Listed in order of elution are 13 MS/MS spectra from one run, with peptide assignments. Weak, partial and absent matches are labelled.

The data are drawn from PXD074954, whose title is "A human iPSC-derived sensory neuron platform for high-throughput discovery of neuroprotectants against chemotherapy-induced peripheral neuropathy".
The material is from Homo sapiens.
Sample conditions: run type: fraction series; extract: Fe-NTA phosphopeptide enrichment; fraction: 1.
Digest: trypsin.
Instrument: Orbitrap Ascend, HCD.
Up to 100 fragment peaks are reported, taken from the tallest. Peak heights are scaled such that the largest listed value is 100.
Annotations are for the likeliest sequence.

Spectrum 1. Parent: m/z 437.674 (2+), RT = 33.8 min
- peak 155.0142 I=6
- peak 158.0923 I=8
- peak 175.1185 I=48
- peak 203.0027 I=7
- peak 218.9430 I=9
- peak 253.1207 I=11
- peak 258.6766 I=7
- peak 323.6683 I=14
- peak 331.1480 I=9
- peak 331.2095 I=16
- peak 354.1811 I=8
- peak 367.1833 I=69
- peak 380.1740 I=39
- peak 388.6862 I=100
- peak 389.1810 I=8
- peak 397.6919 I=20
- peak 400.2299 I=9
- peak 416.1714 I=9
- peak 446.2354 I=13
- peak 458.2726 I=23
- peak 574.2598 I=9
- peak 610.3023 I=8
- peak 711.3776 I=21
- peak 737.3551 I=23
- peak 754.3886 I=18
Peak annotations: no ion series assigned
Peptide matches: unknown
Observed mass: 873.333 Da

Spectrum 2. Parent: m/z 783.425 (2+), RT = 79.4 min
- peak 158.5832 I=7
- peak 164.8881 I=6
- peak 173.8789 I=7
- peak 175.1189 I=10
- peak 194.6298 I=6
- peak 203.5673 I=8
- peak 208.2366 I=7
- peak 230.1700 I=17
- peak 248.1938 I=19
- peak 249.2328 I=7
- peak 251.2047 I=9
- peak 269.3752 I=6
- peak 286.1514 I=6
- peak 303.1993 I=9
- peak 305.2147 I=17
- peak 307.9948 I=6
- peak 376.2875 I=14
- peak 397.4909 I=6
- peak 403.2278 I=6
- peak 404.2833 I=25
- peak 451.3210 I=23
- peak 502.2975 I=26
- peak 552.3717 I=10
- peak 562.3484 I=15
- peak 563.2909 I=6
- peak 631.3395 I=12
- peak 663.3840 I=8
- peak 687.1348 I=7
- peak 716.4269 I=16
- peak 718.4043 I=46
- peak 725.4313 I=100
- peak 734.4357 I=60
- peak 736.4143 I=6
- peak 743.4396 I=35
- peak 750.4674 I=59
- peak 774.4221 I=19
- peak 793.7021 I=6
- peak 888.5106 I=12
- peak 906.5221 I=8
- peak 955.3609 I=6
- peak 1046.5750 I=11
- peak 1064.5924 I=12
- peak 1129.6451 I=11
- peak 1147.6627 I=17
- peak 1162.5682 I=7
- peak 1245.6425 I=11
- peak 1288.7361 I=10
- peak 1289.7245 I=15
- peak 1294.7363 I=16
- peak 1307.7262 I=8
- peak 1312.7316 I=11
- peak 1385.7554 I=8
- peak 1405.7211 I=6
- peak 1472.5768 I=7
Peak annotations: y1 = 451.3210, y2 = 552.3717, y4 = 750.4674, y8 = 1162.5682, b1 = 404.2833, b3 = 562.3484, y6-H3PO4 = 906.5221, y8-H3PO4 = 1064.5924, b5-H3PO4 = 718.4043, a1 = 376.2875, parent-H3PO4²⁺ = 734.4357, parent-H2O²⁺ = 774.4221, whole tag = 305.2147
Peptide matches:
1. (+304.21)-VSASS(+79.97)PTTK(+304.21) | 0.85
2. (+304.21)-VSAS(+79.97)SPTTK(+304.21) | 0.10
The site of the modification is ambiguous.
Cleavages seen: 5 of 8; Observed mass: 1564.835 Da

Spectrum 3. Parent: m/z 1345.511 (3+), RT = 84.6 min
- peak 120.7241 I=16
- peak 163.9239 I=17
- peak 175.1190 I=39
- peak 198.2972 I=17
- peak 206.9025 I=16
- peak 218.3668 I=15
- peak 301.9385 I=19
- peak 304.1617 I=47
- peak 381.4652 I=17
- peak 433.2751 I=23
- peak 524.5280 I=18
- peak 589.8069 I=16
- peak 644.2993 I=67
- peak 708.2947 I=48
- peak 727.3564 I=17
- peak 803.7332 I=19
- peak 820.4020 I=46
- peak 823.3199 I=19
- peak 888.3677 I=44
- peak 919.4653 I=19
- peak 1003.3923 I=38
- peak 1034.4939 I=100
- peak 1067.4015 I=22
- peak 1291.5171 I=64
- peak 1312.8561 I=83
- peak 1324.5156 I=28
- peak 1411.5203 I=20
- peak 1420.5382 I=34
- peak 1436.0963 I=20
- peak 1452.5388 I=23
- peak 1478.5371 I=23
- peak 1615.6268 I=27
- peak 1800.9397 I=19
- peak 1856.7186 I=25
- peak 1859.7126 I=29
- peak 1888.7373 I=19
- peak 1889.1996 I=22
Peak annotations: y1 = 175.1190, y2 = 304.1617, y5 = 708.2947, y6 = 823.3199, y8 = 1067.4015, b1 = 433.2751, b4 = 820.4020, b5 = 919.4653, b6 = 1034.4939, y5-CH4SO = 644.2993, y7-CH4SO = 888.3677, y8-CH4SO = 1003.3923, parent-H3PO4³⁺ = 1312.8561
Peptide matches:
1. (+304.21)-QEEEVDYES(+79.97)EEEEEREGEENDDEDM(+15.99)QEER | 0.70
2. (+304.21)-QEEEVDY(+79.97)ESEEEEEREGEENDDEDM(+15.99)QEER | 0.20
The site of the modification is ambiguous.
Observed mass: 4033.511 Da

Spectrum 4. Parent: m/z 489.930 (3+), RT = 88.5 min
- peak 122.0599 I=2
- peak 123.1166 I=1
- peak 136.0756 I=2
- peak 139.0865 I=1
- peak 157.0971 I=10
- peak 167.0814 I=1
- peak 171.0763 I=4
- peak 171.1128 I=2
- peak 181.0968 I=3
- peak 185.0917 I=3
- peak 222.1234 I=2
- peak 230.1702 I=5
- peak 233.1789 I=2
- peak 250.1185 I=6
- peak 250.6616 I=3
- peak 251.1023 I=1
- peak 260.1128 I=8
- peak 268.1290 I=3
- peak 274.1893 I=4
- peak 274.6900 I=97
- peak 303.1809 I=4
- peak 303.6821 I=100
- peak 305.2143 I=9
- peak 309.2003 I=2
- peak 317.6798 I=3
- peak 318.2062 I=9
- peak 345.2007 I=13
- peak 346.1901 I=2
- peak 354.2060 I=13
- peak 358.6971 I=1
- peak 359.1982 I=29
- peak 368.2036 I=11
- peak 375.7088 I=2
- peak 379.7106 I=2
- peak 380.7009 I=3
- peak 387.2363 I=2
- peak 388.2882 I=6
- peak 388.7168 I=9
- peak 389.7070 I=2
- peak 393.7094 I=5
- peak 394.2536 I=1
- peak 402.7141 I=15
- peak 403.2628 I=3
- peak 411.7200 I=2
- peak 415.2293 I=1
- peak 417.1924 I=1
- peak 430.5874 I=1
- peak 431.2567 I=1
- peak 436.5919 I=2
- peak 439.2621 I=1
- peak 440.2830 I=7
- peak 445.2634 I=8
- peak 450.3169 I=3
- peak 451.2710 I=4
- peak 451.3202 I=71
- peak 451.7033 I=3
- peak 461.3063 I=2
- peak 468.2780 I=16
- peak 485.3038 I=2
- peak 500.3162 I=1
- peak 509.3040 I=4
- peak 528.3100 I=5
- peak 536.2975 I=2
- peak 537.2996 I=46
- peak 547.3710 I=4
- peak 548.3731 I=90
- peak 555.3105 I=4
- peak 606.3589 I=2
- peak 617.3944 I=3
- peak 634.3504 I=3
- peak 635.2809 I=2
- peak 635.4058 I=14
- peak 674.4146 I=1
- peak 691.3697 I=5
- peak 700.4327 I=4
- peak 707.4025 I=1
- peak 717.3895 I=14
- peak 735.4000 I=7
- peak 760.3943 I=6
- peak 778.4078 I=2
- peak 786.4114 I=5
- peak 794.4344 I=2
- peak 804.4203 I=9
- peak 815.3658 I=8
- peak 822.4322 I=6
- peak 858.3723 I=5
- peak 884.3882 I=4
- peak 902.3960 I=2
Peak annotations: y1 = 451.3202, y2 = 548.3731, y2²⁺ = 274.6900, y3 = 635.4058, y3²⁺ = 318.2062, b1 = 468.2780, b2 = 635.2809, y3-H2O = 617.3944, y3-H2O²⁺ = 309.2003, b2-H3PO4 = 537.2996, b3-H3PO4 = 634.3504, b4-H3PO4 = 735.4000, b4-H2O = 815.3658, b5-H3PO4 = 822.4322, b5-H2O = 902.3960, a1 = 440.2830, int. SP-CO = 157.0971, int. SP-H2O = 167.0814, int. SP = 185.0917, Imm-Y = 136.0756, whole tag = 305.2143
Peptide matches:
1. (+304.21)-YS(+79.97)PTSPK(+304.21) | 0.99
Cleavages seen: 5 of 6; Observed mass: 1466.768 Da

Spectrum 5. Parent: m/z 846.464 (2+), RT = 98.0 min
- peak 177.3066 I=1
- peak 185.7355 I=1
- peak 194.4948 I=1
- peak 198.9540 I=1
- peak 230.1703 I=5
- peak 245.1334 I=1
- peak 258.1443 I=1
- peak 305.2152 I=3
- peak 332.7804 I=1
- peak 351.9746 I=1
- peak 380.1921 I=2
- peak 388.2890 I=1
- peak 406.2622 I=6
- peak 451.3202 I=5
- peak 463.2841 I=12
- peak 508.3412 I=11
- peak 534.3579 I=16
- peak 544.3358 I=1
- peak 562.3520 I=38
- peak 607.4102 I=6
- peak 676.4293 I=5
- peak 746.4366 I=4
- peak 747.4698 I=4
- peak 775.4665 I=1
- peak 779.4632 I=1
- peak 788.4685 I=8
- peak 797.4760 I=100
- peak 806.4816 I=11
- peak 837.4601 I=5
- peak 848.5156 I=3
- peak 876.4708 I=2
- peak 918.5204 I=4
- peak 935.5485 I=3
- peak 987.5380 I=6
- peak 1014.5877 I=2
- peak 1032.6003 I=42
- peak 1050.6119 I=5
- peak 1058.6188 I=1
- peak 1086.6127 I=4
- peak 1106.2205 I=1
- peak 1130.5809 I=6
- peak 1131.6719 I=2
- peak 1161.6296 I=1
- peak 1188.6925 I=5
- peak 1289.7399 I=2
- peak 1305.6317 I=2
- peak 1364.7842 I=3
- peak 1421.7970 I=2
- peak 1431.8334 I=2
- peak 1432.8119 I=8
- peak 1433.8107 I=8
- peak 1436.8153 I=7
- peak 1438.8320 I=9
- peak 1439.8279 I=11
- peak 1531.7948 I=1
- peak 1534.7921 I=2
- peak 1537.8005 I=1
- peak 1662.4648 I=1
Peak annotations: y1 = 451.3202, y2 = 508.3412, y3 = 607.4102, y8 = 1130.5809, b1 = 406.2622, b2 = 463.2841, b3 = 562.3520, b5 = 746.4366, b7 = 918.5204, y4-H3PO4 = 676.4293, y5-H3PO4 = 747.4698, y6-H3PO4 = 848.5156, y7-H3PO4 = 935.5485, y8-H3PO4 = 1032.6003, y9-H3PO4 = 1131.6719, y10-H3PO4 = 1188.6925, b3-H2O = 544.3358, b8-H3PO4 = 987.5380, b9-H3PO4 = 1086.6127, a3 = 534.3579, parent-H3PO4²⁺ = 797.4760, parent-H2O²⁺ = 837.4601, whole tag = 305.2152
Peptide matches:
1. (+304.21)-TGVPSTAS(+79.97)VGK(+304.21) | 0.99
Cleavages seen: 8 of 10; Observed mass: 1690.913 Da

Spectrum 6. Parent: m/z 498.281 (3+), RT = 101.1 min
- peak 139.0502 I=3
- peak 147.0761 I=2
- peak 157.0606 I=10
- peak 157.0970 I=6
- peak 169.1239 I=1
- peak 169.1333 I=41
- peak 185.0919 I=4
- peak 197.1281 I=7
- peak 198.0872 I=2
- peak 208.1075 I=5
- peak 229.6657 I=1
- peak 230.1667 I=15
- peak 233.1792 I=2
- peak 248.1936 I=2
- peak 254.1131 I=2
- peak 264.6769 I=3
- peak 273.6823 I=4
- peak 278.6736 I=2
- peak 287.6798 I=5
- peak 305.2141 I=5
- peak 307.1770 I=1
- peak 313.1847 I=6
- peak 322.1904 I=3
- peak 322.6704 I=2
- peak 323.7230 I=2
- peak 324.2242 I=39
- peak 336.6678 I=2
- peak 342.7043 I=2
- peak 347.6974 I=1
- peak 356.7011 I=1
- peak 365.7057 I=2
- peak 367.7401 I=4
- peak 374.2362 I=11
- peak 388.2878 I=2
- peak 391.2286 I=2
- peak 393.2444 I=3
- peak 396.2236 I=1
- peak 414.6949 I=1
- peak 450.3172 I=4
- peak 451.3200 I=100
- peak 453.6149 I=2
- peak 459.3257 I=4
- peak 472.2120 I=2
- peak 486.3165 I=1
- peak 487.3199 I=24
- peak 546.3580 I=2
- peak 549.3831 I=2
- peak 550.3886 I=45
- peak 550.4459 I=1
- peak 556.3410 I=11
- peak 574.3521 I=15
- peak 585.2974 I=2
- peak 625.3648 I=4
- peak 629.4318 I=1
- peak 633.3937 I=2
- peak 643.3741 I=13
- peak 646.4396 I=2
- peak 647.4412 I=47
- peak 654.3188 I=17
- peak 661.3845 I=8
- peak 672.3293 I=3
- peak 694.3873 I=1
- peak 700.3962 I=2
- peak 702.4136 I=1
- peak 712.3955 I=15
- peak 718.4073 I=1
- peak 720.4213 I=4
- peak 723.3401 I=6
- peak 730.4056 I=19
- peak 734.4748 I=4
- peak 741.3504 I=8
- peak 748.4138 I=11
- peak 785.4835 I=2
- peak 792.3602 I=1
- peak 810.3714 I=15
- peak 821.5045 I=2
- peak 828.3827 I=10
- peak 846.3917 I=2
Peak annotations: y1 = 451.3200, y2 = 550.3886, y3 = 647.4412, y3²⁺ = 324.2242, y4 = 734.4748, y4²⁺ = 367.7401, y5 = 821.5045, b1 = 472.2120, b2 = 585.2974, b3 = 672.3293, b5 = 846.3917, y3-H2O = 629.4318, b2-H3PO4 = 487.3199, b3-H3PO4 = 574.3521, b3-H2O = 654.3188, b4-H3PO4 = 661.3845, b4-H2O = 741.3504, b5-H3PO4 = 748.4138, b5-H2O = 828.3827, int. SP-CO = 157.0970, int. PV-CO = 169.1333, int. SP = 185.0919, int. PV = 197.1281, whole tag = 305.2141
Peptide matches:
1. (+304.21)-S(+79.97)LSSSPVK(+304.21) | 0.99
Cleavages seen: 7 of 7; Observed mass: 1491.821 Da

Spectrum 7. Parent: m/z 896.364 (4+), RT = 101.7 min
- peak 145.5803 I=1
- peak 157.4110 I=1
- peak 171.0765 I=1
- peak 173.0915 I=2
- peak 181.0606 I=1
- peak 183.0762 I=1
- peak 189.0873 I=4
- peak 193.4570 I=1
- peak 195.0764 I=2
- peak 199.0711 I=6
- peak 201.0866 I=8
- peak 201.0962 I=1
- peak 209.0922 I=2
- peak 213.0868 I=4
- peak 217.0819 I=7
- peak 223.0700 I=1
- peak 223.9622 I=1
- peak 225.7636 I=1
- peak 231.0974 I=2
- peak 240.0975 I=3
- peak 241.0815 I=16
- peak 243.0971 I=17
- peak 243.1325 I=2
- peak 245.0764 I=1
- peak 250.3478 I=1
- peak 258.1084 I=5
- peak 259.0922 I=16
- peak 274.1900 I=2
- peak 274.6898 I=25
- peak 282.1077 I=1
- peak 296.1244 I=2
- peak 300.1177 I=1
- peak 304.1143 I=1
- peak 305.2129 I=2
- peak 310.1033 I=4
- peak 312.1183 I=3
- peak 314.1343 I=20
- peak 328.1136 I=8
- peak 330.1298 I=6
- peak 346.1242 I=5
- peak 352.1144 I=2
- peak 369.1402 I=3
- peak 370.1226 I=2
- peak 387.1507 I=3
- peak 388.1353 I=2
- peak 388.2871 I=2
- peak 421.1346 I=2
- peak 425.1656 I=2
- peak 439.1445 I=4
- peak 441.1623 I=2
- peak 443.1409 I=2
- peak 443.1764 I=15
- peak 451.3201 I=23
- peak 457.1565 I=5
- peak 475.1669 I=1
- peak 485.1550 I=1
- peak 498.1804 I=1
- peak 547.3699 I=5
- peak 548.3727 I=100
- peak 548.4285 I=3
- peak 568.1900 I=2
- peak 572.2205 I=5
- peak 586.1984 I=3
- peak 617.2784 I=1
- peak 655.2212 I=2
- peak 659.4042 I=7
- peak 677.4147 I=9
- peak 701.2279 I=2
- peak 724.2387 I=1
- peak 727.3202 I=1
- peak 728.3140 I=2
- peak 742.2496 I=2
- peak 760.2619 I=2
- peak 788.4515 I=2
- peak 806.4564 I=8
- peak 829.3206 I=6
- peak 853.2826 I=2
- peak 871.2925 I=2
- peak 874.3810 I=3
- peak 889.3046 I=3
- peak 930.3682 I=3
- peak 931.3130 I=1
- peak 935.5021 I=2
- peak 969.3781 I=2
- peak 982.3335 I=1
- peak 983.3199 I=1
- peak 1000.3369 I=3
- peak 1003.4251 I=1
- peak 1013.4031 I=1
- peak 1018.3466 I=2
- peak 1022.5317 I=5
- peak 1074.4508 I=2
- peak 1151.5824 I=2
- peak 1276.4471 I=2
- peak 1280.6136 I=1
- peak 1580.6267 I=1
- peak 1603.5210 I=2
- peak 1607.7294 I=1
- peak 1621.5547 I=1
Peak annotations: y1 = 451.3201, y2 = 548.3727, y2²⁺ = 274.6898, y3 = 677.4147, y4 = 806.4564, y5 = 935.5021, y6 = 1022.5317, y7 = 1151.5824, y8 = 1280.6136, b2 = 243.0971, b3 = 314.1343, b4 = 443.1764, b5 = 572.2205, b7 = 829.3206, b8 = 930.3682, y3-H2O = 659.4042, y4-H2O = 788.4515, y11-H3PO4 = 1607.7294, b3-H2O = 296.1244, b4-H2O = 425.1656, b9-H2O = 969.3781, int. ST-H2O = 171.0765, int. EA-CO = 173.0915, int. EA-H2O = 183.0762, int. ST = 189.0873, int. ES-H2O = 199.0711, int. EA = 201.0866, int. ET-H2O = 213.0868, int. ES = 217.0819, int. ET = 231.0974, int. EQ-H2O = 240.0975, int. EE-H2O = 241.0815, int. LE = 243.1325, int. DE = 245.0764, int. EQ = 258.1084, int. EE = 259.0922, int. STD = 304.1143, int. EAE-H2O = 312.1183, int. EES-H2O = 328.1136, int. EAE = 330.1298, int. EES = 346.1242, int. EEQ-H2O = 369.1402, int. EEE-H2O = 370.1226, int. EEQ = 387.1507, int. EEE = 388.1353, int. EEES = 475.1669, whole tag = 305.2129
Peptide matches:
1. (+42.01)-AEAEEQETGSLEESTDES(+79.97)EEEESEEEPK(+304.21) | 0.35
2. (+42.01)-AEAEEQETGS(+79.97)LEESTDESEEEESEEEPK(+304.21) | 0.30
3. (+42.01)-AEAEEQETGSLEES(+79.97)TDESEEEESEEEPK(+304.21) | 0.20
4. (+42.01)-AEAEEQETGSLEEST(+79.97)DESEEEESEEEPK(+304.21) | 0.10
The site of the modification is ambiguous.
Observed mass: 3581.427 Da

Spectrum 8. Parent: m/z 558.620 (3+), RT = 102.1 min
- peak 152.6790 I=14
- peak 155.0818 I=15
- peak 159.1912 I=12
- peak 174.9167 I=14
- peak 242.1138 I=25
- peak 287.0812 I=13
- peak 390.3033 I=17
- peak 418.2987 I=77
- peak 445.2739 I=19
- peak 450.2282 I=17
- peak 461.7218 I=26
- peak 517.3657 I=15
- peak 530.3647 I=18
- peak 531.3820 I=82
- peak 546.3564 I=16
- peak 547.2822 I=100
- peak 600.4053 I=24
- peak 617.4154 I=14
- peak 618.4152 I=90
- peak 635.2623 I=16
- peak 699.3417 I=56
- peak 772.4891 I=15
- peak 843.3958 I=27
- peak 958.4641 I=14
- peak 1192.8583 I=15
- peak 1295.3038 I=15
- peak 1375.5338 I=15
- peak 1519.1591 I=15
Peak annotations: y4 = 450.2282, y5 = 547.2822, b1 = 418.2987, b2 = 531.3820, b3 = 618.4152, b5 = 772.4891, y10-H3PO4 = 958.4641, b3-H2O = 600.4053, a1 = 390.3033, int. PG = 155.0818, int. SPG = 242.1138
Peptide matches:
1. (+304.21)-IISPGSST(+79.97)PSSTR | 0.60
2. (+304.21)-IISPGSS(+79.97)TPSSTR | 0.25
3. (+304.21)-IISPGS(+79.97)STPSSTR | 0.10
The site of the modification is ambiguous.
Observed mass: 1672.838 Da

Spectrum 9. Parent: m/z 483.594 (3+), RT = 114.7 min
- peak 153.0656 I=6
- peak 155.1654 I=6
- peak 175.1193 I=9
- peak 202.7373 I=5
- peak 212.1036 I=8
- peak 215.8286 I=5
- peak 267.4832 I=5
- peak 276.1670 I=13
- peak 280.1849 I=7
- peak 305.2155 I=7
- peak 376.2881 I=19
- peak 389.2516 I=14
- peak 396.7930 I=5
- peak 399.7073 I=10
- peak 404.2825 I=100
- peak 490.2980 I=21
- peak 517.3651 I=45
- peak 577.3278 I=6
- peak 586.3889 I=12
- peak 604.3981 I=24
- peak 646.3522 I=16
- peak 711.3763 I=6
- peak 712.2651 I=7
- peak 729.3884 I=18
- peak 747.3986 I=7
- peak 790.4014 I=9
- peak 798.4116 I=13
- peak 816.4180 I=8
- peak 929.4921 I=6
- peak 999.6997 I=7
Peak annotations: y1 = 175.1193, y2 = 276.1670, y3 = 389.2516, y4 = 490.2980, y5 = 577.3278, b1 = 404.2825, b2 = 517.3651, b3 = 604.3981, y6-H3PO4 = 646.3522, y7-H3PO4 = 747.3986, b3-H2O = 586.3889, a1 = 376.2881, whole tag = 305.2155
Peptide matches:
1. (+304.21)-VLSTS(+79.97)STLTR | 0.80
2. (+304.21)-VLSTSS(+79.97)TLTR | 0.10
3. (+304.21)-VLST(+79.97)SSTLTR | 0.05
The site of the modification is ambiguous.
Observed mass: 1447.760 Da

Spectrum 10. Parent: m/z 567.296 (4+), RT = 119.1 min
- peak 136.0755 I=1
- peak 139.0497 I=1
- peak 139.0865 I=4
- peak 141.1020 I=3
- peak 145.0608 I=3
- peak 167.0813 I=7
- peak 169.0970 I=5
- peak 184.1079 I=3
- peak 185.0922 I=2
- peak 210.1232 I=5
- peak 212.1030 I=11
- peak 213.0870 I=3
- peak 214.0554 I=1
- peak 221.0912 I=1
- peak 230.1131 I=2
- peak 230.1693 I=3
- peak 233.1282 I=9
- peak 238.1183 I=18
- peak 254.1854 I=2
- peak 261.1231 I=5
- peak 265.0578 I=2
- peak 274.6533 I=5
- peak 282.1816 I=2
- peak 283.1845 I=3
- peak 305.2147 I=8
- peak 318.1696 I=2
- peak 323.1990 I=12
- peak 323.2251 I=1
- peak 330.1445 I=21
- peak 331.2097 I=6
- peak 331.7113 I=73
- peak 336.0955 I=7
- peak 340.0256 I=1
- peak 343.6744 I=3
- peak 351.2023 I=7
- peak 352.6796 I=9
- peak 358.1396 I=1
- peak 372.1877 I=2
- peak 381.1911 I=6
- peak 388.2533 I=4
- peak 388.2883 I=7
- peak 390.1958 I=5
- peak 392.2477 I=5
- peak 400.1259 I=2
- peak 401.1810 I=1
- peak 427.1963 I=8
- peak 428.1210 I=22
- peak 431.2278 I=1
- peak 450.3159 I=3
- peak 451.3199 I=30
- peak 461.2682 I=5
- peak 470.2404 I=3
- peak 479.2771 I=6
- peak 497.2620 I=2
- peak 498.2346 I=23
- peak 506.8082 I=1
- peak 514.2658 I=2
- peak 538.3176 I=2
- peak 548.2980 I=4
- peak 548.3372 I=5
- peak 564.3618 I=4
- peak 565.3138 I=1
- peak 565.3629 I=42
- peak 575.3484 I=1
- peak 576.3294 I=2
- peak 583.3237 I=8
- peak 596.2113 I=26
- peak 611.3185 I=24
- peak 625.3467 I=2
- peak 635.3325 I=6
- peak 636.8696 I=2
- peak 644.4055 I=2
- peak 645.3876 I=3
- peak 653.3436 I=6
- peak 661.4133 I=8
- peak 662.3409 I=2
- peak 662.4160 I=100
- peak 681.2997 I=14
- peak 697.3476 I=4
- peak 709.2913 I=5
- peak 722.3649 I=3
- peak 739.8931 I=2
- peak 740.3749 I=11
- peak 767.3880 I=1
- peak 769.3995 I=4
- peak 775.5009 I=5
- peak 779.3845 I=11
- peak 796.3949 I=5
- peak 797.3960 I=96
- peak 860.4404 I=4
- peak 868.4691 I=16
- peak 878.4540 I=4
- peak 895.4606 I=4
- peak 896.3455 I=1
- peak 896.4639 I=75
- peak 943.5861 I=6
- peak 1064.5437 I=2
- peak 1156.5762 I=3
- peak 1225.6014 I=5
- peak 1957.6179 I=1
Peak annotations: y1 = 451.3199, y2 = 565.3629, y2²⁺ = 283.1845, y3 = 662.4160, y3²⁺ = 331.7113, y4 = 775.5009, y4²⁺ = 388.2533, y6 = 943.5861, b1 = 392.2477, b2 = 479.2771, b4 = 653.3436, b5 = 740.3749, b6 = 797.3960, b7 = 896.4639, b9 = 1156.5762, y2-NH3 = 548.3372, y3-H2O = 644.4055, y3-NH3 = 645.3876, y3-NH3²⁺ = 323.1990, y7-H3PO4²⁺ = 506.8082, y9-H3PO4²⁺ = 636.8696, b2-H2O = 461.2682, b3-H2O = 548.2980, b4-H2O = 635.3325, b5-H2O = 722.3649, b6-H2O = 779.3845, b7-H2O = 878.4540, b10-H3PO4 = 1225.6014, a3 = 538.3176, a4 = 625.3467, a6 = 769.3995, a7 = 868.4691, int. PA-CO = 141.1020, int. SG = 145.0608, int. PA = 169.0970, int. PN-CO = 184.1079, int. PN = 212.1030, int. PY-CO = 233.1282, int. PY = 261.1231, int. S(+79.97)P = 265.0578, int. PAI = 282.1816, int. S(+79.97)PA = 336.0955, int. PYS(+79.97) = 428.1210, int. PYS(+79.97)PA = 596.2113, int. PYS(+79.97)PAI = 709.2913, Imm-Y = 136.0755, whole tag = 305.2147
Peptide matches:
1. (+304.21)-SSSSSGVPYS(+79.97)PAIPNK(+304.21) | 0.99
Cleavages seen: 12 of 15; Observed mass: 2265.155 Da

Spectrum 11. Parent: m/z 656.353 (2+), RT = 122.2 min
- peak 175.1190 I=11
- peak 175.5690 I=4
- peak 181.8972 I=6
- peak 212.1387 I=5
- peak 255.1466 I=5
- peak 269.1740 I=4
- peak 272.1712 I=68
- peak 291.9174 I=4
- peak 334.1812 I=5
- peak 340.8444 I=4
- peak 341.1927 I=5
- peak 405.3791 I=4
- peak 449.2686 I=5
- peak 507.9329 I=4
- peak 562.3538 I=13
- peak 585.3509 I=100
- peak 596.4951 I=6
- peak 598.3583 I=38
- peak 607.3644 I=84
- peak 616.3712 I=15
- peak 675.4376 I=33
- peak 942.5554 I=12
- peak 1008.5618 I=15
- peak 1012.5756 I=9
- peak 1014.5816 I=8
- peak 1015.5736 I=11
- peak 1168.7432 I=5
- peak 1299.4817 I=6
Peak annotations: y1 = 175.1190, y2 = 272.1712, b2 = 449.2686, b3 = 562.3538, b4 = 675.4376, y2-NH3 = 255.1466, y3-H3PO4 = 341.1927, b7-H3PO4 = 942.5554, parent-H3PO4²⁺ = 607.3644
Peptide matches:
1. (+304.21)-GSLLPTS(+79.97)PR | 0.98
Cleavages seen: 5 of 8; Observed mass: 1310.691 Da

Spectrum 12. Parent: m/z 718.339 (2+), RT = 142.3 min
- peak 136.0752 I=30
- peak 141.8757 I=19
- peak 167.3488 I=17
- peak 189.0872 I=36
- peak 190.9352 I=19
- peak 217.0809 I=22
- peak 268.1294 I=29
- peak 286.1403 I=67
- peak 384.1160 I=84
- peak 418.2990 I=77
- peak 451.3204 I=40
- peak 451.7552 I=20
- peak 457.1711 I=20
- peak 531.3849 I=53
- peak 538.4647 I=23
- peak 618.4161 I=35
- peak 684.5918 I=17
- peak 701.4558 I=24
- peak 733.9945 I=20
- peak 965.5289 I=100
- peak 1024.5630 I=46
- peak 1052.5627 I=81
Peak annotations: y3 = 384.1160, b1 = 418.2990, b2 = 531.3849, b3 = 618.4161, b6 = 965.5289, b7 = 1052.5627, y2-H3PO4 = 189.0872, y3-H3PO4 = 286.1403, b4-H2O = 701.4558, a7 = 1024.5630
Peptide matches:
1. (+304.21)-ILSTMDSPS(+79.97)T | 0.55
2. (+304.21)-ILSTMDSPST(+79.97) | 0.45
The site of the modification is ambiguous.
Observed mass: 1434.663 Da

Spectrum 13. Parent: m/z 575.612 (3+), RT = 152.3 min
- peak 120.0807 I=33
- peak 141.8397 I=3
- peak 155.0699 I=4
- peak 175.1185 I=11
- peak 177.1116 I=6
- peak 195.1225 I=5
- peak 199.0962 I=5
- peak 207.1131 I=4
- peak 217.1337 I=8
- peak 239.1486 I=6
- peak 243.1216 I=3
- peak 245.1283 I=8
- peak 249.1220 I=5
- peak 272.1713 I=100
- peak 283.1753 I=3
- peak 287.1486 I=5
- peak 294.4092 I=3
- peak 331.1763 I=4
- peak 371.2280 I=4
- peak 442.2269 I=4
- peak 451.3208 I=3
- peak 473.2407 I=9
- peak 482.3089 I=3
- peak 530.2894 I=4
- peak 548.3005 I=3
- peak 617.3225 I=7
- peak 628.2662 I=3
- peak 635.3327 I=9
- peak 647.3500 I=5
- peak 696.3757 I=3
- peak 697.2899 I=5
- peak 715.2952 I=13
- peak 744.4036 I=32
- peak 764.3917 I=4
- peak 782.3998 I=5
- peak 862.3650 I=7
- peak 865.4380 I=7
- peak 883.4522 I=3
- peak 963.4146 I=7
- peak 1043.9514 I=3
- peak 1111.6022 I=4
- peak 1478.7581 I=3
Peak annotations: y1 = 175.1185, y2 = 272.1713, y5 = 647.3500, y6 = 744.4036, b3-H3PO4 = 548.3005, b3-H2O = 628.2662, b4-H3PO4 = 635.3327, b4-H2O = 715.2952, b5-H3PO4 = 782.3998, b5-H2O = 862.3650, b6-H3PO4 = 883.4522, b6-H2O = 963.4146, int. PF-CO = 217.1337, int. PF = 245.1283, int. FT = 249.1220, int. PFID = 473.2407, Imm-F = 120.0807
Peptide matches:
1. (+304.21)-S(+79.97)SSSFTPFIDPR | 0.50
2. (+304.21)-SS(+79.97)SSFTPFIDPR | 0.40
3. (+304.21)-SSS(+79.97)SFTPFIDPR | 0.10
The site of the modification is ambiguous.
Observed mass: 1723.814 Da